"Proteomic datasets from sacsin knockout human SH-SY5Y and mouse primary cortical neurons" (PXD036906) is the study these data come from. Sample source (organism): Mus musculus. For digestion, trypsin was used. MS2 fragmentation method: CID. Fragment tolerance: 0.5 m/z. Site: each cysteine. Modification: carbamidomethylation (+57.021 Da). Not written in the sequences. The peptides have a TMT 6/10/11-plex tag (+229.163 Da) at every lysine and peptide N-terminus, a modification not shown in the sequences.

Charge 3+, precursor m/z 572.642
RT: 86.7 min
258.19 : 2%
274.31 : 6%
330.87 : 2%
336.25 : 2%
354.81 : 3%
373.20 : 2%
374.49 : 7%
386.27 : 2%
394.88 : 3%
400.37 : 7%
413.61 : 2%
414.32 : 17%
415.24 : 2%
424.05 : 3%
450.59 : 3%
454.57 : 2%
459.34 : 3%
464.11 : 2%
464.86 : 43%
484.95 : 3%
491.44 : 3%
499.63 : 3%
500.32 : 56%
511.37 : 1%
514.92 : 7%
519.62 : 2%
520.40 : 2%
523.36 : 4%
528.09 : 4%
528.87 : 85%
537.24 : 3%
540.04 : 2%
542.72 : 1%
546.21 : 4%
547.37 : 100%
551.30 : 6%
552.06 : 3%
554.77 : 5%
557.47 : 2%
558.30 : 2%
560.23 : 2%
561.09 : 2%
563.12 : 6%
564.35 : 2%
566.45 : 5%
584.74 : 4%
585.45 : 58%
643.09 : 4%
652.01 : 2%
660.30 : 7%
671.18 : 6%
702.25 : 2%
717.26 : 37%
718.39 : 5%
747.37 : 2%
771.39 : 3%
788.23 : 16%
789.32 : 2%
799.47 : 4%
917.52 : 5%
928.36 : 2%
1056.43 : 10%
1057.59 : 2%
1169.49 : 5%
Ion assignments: 394.88 = y7++; 414.32 = b2; 415.24 = b2 M+1; 459.34 = y8++; 464.86 = b6++; 500.32 = b7++; 523.36 = y9++; 528.87 = b8++; 547.37 = y4; 585.45 = b9++; 652.01 = y11++; 660.30 = y5; 671.18 = b4; 717.26 = y6; 718.39 = y6 M+1; 788.23 = y7; 789.32 = y7 M+1; 799.47 = b5; 917.52 = y8; 928.36 = b6; 1056.43 = b8; 1057.59 = b8 M+1; 1169.49 = b9
Sequences that fit: {"AIPCQEAGLPFQR": 0.99}
Formula: C73[13C]4H123N20[15N]O21S
Calculated mass: 1714.9028 Da
Cleavages seen: 7 of 12
Protein match: MAGUK p55 subfamily member 3 (Mpp3, O88910)
Location: 244-256
Protein's organism: Mus musculus
Neutral mass: 1714.904 Da
Order not shown by the fragments: A1-I2, P3-C4, P10-R13